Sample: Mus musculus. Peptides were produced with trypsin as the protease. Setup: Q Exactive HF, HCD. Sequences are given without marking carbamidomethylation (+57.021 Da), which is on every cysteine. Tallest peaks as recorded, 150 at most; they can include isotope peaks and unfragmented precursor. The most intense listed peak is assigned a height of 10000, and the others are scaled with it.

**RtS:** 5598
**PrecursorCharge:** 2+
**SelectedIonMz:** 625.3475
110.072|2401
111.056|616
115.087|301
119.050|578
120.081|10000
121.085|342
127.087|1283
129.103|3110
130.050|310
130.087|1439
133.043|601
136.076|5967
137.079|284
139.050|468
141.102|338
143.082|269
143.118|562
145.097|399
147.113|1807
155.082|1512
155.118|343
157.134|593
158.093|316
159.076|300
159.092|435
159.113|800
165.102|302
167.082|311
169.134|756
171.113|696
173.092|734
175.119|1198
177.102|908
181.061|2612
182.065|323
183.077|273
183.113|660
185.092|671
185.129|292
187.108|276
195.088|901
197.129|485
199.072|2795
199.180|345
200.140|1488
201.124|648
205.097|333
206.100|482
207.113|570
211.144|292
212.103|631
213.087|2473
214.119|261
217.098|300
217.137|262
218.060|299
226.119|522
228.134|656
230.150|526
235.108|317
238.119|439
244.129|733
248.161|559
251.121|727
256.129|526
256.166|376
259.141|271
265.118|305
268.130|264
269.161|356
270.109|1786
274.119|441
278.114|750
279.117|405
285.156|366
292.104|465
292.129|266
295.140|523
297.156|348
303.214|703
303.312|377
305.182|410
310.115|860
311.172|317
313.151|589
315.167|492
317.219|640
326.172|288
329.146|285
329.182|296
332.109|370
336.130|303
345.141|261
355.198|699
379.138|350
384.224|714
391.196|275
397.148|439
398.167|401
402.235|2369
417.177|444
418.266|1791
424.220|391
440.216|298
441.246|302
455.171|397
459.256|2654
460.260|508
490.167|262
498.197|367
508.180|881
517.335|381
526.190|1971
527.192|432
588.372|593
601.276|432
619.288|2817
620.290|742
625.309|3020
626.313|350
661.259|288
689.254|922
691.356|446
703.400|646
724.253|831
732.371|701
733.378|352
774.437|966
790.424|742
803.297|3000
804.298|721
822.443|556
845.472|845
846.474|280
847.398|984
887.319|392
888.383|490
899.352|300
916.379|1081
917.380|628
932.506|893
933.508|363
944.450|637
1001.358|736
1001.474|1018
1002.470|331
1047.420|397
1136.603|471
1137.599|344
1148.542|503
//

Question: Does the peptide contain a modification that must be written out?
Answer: The answer is no.

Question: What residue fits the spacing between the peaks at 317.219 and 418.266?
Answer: Delta = 101.047; match: threonine (T) (residue mass 101.048).

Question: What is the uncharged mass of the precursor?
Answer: First m/z − 1.00728, then × 2: 1248.680 Da.

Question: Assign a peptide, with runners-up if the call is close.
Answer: IGFSAADAVTGLK
ID confidence: secure

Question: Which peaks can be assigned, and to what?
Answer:
Imm-F	120.08
y1-H2O	129.10
y1	147.11
y4	418.27
y1-NH3	130.09
y8	774.44
y10	932.51
y9	845.47
b2	171.11
y7	703.40
y3	317.22
y6	588.37
a2	143.12
y12	1136.60
int GFS-H2O	274.12
y5	517.34
y10 M+1	933.51
y12 M+1	1137.60
Imm-F M+1	121.09
int AVTG	329.18
int AADA	329.15
y9 M+1	846.47
int GFS	292.13
int SAAD	345.14

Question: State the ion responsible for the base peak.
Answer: m/z 120.081 represents Imm-F, namely the immonium ion of phenylalanine.

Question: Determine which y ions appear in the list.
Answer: y1, y3, y4, y5, y6, y7, y8, y9, y10 and y12.